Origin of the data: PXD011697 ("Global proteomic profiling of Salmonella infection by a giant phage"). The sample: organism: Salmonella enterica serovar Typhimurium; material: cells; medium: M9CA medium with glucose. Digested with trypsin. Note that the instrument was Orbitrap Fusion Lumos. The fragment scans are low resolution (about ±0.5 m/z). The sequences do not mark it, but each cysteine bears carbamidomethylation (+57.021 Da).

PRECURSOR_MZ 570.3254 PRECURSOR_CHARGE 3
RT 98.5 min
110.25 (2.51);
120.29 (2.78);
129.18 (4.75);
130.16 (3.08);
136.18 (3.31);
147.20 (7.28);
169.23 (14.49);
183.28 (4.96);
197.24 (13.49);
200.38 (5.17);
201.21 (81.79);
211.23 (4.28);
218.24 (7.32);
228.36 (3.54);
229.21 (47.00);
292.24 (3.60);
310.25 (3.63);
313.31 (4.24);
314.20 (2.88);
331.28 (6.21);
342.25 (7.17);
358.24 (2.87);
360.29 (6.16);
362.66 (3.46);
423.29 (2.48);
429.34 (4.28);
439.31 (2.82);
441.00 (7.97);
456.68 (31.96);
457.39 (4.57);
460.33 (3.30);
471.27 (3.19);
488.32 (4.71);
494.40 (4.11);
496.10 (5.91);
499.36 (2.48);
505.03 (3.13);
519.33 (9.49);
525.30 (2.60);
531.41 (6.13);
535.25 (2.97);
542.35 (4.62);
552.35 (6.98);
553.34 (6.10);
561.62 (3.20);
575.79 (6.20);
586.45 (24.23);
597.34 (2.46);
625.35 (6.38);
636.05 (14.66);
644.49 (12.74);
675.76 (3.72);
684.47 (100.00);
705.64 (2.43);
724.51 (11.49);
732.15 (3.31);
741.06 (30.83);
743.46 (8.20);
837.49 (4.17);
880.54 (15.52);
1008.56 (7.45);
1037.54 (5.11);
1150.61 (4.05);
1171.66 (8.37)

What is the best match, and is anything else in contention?
DILPVYQHVLAELAK
ID confidence: very high

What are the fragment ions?
y1-H2O	129.18
Imm-Y	136.18
y1	147.20
a2	201.21
y2	218.24
b2	229.21
y3-H2O	313.31
y3	331.28
b3	342.25
b4	439.31
y8^2+	441.00
y12^3+	456.68
y4	460.33
y9^2+	505.03
y5	531.41
y10^2+	586.45
b11^2+	625.35
y11^2+	636.05
y6	644.49
y12^2+	684.47
y13^2+	741.06
y7	743.46
y8	880.54
y9	1008.56
y10	1171.66

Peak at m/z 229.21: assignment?
For m/z 229.21, the assignment is b2: the first 2 residues (DI), charge 1+.